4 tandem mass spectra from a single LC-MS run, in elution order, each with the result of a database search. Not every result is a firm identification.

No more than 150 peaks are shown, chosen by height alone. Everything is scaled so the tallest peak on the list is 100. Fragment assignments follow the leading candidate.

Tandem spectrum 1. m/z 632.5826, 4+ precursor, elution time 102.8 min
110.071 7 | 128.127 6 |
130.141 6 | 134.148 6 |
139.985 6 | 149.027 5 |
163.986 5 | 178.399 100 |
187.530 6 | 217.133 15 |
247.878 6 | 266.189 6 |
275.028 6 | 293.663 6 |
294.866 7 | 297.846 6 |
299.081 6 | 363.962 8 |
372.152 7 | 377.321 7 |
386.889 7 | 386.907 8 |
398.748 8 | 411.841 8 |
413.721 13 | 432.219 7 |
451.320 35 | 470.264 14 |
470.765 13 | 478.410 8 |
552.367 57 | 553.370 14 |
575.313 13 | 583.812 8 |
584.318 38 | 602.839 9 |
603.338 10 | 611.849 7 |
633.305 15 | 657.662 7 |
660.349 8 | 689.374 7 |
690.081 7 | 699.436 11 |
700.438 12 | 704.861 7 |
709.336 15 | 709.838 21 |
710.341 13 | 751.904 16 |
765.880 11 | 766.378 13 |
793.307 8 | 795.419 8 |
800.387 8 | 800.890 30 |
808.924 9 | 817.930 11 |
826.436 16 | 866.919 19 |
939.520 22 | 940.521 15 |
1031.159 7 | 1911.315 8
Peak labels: 451.320 [y1]; 552.367 [y2]; 699.436 [y3]; 398.748 [y4++]; 689.374 [b4]; 826.436 [b5]; 413.721 [b5++]; 939.520 [b6]; 470.264 [b6++]; 709.336 [b10++]; 765.880 [b11++]; 602.839 [b9-H3PO4++]; 660.349 [b10-H3PO4++]; 800.387 [b12-H2O++]; 110.071 [imm(H)]; 128.127 [tag reporter]; 130.141 [tag reporter]; 134.148 [tag reporter]; 470.765 [b6++ M+1]; 553.370 [y2 M+1]; 603.338 [b9-H3PO4++ M+1]; 709.838 [b10++ M+1]; 710.341 [b10++ M+2]; 766.378 [b11++ M+1]; 940.521 [b6 M+1]
Proposed sequence: [TMTpro]-DAPTHLPS[Phospho]VDLSNPFTK[TMTpro] - 99%
Mods: a TMTpro tag on the N-terminus, phosphorylation on S8 and a TMTpro tag on K17
Theoretical neutral mass: 2526.3017 Da
Precursor error: -0.1 ppm
Source protein: Regulation of nuclear pre-mRNA domain-containing protein 2 (RPRD2, Q5VT52)
Organism: Homo sapiens

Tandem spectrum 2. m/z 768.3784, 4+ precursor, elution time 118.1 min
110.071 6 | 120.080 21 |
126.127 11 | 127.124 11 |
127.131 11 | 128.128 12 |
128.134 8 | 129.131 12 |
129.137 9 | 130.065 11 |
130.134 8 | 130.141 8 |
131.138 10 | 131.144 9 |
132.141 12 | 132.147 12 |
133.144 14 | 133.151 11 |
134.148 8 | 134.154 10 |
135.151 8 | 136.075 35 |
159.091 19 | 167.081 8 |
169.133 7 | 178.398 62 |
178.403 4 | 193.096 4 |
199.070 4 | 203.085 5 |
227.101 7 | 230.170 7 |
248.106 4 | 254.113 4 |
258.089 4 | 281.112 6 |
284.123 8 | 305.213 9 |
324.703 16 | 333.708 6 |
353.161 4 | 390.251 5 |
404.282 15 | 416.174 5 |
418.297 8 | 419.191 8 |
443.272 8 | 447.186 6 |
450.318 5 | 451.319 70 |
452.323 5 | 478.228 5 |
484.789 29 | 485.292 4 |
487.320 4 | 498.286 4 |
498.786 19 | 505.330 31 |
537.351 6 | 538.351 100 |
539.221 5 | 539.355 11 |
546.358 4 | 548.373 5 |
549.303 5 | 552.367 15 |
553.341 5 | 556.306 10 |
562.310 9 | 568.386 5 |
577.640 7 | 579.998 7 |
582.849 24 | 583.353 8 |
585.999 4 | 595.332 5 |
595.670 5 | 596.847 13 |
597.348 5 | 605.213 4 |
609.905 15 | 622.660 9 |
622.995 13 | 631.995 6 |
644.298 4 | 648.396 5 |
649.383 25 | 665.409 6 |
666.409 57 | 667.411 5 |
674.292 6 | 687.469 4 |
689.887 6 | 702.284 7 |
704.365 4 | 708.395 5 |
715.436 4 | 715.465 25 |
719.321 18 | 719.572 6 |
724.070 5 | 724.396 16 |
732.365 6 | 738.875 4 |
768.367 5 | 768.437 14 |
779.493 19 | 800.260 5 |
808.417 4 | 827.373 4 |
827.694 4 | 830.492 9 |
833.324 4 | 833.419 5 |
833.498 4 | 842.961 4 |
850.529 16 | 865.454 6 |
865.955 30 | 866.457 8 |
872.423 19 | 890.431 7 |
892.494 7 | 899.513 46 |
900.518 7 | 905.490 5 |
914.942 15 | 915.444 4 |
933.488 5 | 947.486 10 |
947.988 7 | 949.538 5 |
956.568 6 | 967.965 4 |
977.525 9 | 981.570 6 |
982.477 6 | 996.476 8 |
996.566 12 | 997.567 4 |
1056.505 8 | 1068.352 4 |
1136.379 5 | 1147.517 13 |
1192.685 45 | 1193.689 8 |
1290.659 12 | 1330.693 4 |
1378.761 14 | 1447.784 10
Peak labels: 451.319 [y1]; 538.351 [y2]; 666.409 [y3]; 333.708 [y3++]; 779.493 [y4]; 390.251 [y4++]; 850.529 [y5]; 981.570 [y6]; 1330.693 [y9]; 404.282 [b1]; 505.330 [b2]; 715.465 [b4]; 830.492 [b5]; 1290.659 [b9]; 648.396 [y3-H2O]; 649.383 [y3-NH3]; 324.703 [y3-H2O++]; 833.498 [y5-NH3]; 487.320 [b2-H2O]; 899.513 [b6-H3PO4]; 996.566 [b7-H3PO4]; 1192.685 [b9-H3PO4]; 1378.761 [b10-H3PO4]; 687.469 [a4]; 203.085 [int MA]; 227.101 [int PE]; 284.123 [int PEG]; 447.186 [int PEGY]; 136.075 [imm(Y)]; 159.091 [imm(W)]; 305.213 [tag ion]; 126.127 [tag reporter]; 127.124 [tag reporter]; 127.131 [tag reporter]; 128.128 [tag reporter]; 128.134 [tag reporter]; 129.131 [tag reporter]; 129.137 [tag reporter]; 130.134 [tag reporter]; 130.141 [tag reporter]; 131.138 [tag reporter]; 131.144 [tag reporter]; 132.141 [tag reporter]; 132.147 [tag reporter]; 133.144 [tag reporter]; 133.151 [tag reporter]; 134.148 [tag reporter]; 134.154 [tag reporter]; 135.151 [tag reporter]; 452.323 [y1 M+1]; 539.355 [y2 M+1]; 667.411 [y3 M+1]; 900.518 [b6-H3PO4 M+1]; 997.567 [b7-H3PO4 M+1]; 1193.689 [b9-H3PO4 M+1]
Proposed sequence: [TMTpro]-VTPIDS[Phospho]PPVWS[Phospho]PEGYMALQSK[TMTpro] - 95%
Mods: a TMTpro tag on the N-terminus, phosphorylation on S6, phosphorylation on S11 and a TMTpro tag on K21
Theoretical neutral mass: 3069.4821 Da
Precursor error: +0.8 ppm
Source protein: Protein PRRC2B (PRRC2B, Q5JSZ5)
Organism: Homo sapiens

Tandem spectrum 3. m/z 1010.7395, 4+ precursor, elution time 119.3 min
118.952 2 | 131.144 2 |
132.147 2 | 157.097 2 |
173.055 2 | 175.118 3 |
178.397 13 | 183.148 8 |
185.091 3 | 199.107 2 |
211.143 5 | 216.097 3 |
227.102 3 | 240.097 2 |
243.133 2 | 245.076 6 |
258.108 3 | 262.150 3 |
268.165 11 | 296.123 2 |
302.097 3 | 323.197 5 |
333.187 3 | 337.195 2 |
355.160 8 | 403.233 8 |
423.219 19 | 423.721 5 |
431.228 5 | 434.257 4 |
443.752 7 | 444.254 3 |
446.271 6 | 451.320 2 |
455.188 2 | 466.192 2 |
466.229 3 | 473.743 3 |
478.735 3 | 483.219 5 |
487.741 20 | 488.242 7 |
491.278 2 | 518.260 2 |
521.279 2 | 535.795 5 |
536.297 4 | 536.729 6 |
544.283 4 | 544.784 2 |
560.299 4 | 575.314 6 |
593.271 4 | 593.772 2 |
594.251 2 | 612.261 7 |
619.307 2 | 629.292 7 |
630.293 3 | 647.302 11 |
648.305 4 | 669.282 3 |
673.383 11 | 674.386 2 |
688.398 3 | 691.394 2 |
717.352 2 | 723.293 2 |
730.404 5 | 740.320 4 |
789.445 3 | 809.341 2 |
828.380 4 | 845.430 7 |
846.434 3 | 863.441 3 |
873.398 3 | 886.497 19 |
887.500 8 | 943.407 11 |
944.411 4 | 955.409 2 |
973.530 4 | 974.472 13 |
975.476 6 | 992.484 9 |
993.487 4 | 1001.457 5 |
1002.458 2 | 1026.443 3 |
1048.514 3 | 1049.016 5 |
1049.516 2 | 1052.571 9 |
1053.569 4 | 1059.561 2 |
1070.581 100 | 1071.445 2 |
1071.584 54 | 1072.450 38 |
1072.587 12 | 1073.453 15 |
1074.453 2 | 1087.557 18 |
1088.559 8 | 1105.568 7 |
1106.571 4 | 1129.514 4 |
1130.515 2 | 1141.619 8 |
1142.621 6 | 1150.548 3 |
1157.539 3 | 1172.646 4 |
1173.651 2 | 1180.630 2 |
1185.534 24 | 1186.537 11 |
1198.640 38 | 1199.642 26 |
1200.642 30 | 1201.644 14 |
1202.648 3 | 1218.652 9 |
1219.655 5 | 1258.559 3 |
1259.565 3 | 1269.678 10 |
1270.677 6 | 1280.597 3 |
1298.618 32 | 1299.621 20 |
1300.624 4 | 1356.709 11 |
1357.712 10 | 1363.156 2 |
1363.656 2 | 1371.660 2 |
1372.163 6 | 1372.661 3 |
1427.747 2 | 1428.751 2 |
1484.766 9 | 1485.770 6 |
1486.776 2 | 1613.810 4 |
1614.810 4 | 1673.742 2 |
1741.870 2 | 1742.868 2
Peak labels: 175.118 [y1]; 262.150 [y2]; 333.187 [y3]; 446.271 [y4]; 575.314 [y5]; 688.398 [y6]; 789.445 [y7]; 886.497 [y8]; 443.752 [y8++]; 973.530 [y9]; 1070.581 [y10]; 535.795 [y10++]; 1141.619 [y11]; 1198.640 [y12]; 1269.678 [y13]; 1356.709 [y14]; 1427.747 [y15]; 1484.766 [y16]; 1613.810 [y17]; 1741.870 [y18]; 1048.514 [y21++]; 1371.660 [y27++]; 434.257 [b1]; 491.278 [b2]; 828.380 [b5]; 943.407 [b6]; 1072.450 [b7]; 1185.534 [b8]; 1298.618 [b9]; 1052.571 [y10-H2O]; 1180.630 [y12-H2O]; 1363.156 [y27-NH3++]; 560.299 [b3-H3PO4]; 673.383 [b4-H3PO4]; 730.404 [b5-H3PO4]; 845.430 [b6-H3PO4]; 974.472 [b7-H3PO4]; 1087.557 [b8-H3PO4]; 1200.642 [b9-H3PO4]; 1280.597 [b9-H2O]; 1157.539 [a8]; 157.097 [int PS-CO]; 173.055 [int GD]; 183.148 [int LP-CO]; 185.091 [int PS]; 199.107 [int PT]; 211.143 [int LP]; 216.097 [int GAS]; 227.102 [int EP]; 240.097 [int EQ-H2O]; 243.133 [int EL]; 245.076 [int DE]; 258.108 [int EQ]; 268.165 [int PLG]; 302.097 [int GDE]; 355.160 [int PEQ]; 431.228 [int PLGY]; 483.219 [int PEQQ]; 518.260 [int PLGYS]; 612.261 [int PEQQE]; 647.302 [int PLGYSE]; 669.282 [int PEQQEG]; 131.144 [tag reporter]; 132.147 [tag reporter]; 444.254 [y8++ M+1]; 536.297 [y10++ M+1]; 648.305 [int PLGYSE M+1]; 674.386 [b4-H3PO4 M+1]; 846.434 [b6-H3PO4 M+1]; 887.500 [y8 M+1]; 944.411 [b6 M+1]; 975.476 [b7-H3PO4 M+1]; 1049.016 [y21++ M+1]; 1049.516 [y21++ M+2]; 1053.569 [y10-H2O M+1]; 1071.584 [y10 M+1]; 1072.587 [y10 M+2]; 1073.453 [b7 M+1]; 1074.453 [b7 M+2]; 1088.559 [b8-H3PO4 M+1]; 1142.621 [y11 M+1]; 1186.537 [b8 M+1]; 1199.642 [y12 M+1]; 1201.644 [b9-H3PO4 M+1]; 1202.648 [b9-H3PO4 M+2]; 1270.677 [y13 M+1]; 1299.621 [b9 M+1]; 1300.624 [b9 M+2]; 1357.712 [y14 M+1]; 1363.656 [y27-NH3++ M+1]; 1372.163 [y27++ M+1]; 1372.661 [y27++ M+2]; 1428.751 [y15 M+1]; 1485.770 [y16 M+1]; 1486.776 [y16 M+2]; 1614.810 [y17 M+1]; 1742.868 [y18 M+1]
Proposed sequence: [TMTpro]-EGS[Phospho]LGDELLPLGYSEPEQQEGASAGAPSPTLELASR - 99%
Mods: a TMTpro tag on the N-terminus and phosphorylation on S3
Theoretical neutral mass: 4038.9272 Da
Precursor error: +0.4 ppm
Source protein: BTB/POZ domain-containing protein KCTD12 (KCTD12, Q96CX2)
Organism: Homo sapiens

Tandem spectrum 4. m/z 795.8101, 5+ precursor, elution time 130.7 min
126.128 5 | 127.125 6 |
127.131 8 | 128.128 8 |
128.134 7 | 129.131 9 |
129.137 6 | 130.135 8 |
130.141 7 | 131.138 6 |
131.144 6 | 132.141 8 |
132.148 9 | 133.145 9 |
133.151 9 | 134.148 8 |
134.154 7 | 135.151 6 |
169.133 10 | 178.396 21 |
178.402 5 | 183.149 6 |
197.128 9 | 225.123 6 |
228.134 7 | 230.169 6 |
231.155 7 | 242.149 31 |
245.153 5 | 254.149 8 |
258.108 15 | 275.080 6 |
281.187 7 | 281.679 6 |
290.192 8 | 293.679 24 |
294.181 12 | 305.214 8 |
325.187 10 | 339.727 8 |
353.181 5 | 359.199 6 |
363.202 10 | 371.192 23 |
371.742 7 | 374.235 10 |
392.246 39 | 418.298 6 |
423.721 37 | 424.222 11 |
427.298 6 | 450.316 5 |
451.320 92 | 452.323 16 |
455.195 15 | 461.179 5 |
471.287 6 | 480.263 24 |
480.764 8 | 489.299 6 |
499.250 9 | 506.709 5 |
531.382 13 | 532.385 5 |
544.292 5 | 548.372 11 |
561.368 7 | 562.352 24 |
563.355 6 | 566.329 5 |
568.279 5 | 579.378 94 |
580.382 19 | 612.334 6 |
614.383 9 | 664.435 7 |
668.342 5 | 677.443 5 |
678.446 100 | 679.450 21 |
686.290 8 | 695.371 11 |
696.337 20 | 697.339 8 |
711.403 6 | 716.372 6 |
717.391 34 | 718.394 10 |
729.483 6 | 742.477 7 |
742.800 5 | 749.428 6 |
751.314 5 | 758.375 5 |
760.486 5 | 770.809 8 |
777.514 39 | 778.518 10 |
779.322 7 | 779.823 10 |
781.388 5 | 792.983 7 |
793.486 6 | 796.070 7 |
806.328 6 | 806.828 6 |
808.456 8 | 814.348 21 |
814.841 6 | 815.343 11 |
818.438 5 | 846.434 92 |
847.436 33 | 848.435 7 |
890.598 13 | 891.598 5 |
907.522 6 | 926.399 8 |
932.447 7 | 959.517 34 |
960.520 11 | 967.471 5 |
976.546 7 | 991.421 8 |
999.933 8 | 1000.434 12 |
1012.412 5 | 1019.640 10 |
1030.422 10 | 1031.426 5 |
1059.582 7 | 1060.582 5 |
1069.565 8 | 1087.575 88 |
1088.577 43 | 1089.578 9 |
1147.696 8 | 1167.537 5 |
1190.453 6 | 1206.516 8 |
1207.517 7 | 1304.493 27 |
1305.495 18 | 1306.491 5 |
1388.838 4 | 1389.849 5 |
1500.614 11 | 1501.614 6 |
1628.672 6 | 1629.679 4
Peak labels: 451.320 [y1]; 579.378 [y2]; 290.192 [y2++]; 678.446 [y3]; 339.727 [y3++]; 777.514 [y4]; 890.598 [y5]; 1019.640 [y6]; 1147.696 [y7]; 1388.838 [y10]; 792.983 [y12++]; 392.246 [b1]; 489.299 [b2]; 717.391 [b4]; 846.434 [b5]; 959.517 [b6]; 1087.575 [b7]; 561.368 [y2-H2O]; 562.352 [y2-NH3]; 281.679 [y2-NH3++]; 760.486 [y4-NH3]; 471.287 [b2-H2O]; 1069.565 [b7-H2O]; 818.438 [a5]; 1059.582 [a7]; 169.133 [int PV-CO]; 197.128 [int PV]; 228.134 [int VQ]; 242.149 [int LQ]; 254.149 [int PVG]; 258.108 [int QE]; 275.080 [int C[Carbamidomethyl]N]; 294.181 [int PPV]; 325.187 [int PVGA]; 353.181 [int ELQ-H2O]; 371.192 [int ELQ]; 455.195 [int PPME]; 461.179 [int PPVS[Phospho]]; 566.329 [int PVGALQ]; 568.279 [int PPMEL]; 686.290 [int PPVS[Phospho]PQ]; 696.337 [int PPMELQ]; 305.214 [tag ion]; 126.128 [tag reporter]; 127.125 [tag reporter]; 127.131 [tag reporter]; 128.128 [tag reporter]; 128.134 [tag reporter]; 129.131 [tag reporter]; 129.137 [tag reporter]; 130.135 [tag reporter]; 130.141 [tag reporter]; 131.138 [tag reporter]; 131.144 [tag reporter]; 132.141 [tag reporter]; 132.148 [tag reporter]; 133.145 [tag reporter]; 133.151 [tag reporter]; 134.148 [tag reporter]; 134.154 [tag reporter]; 135.151 [tag reporter]; 452.323 [y1 M+1]; 563.355 [y2-NH3 M+1]; 580.382 [y2 M+1]; 679.450 [y3 M+1]; 697.339 [int PPMELQ M+1]; 718.394 [b4 M+1]; 778.518 [y4 M+1]; 793.486 [y12++ M+1]; 847.436 [b5 M+1]; 848.435 [b5 M+2]; 891.598 [y5 M+1]; 960.520 [b6 M+1]; 1060.582 [a7 M+1]; 1088.577 [b7 M+1]; 1089.578 [b7 M+2]; 1389.849 [y10 M+1]
Proposed sequence: [TMTpro]-SPPMELQPPVS[Phospho]PQQSEC[Carbamidomethyl]NPVGALQELVVQK[TMTpro] - 75%; alternatively [TMTpro]-SPPMELQPPVSPQQS[Phospho]EC[Carbamidomethyl]NPVGALQELVVQK[TMTpro] - 10%
Too few site-determining ions to place the modification firmly.
Source protein: RISC-loading complex subunit TARBP2 (TARBP2, Q15633)
Organism: Homo sapiens

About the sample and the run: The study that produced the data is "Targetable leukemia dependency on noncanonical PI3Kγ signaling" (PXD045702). The sample is from Homo sapiens. Sample details: extract: phosphopeptide enrichment (Fe-NTA). Protease: trypsin. Measured on Orbitrap Fusion Lumos (HCD).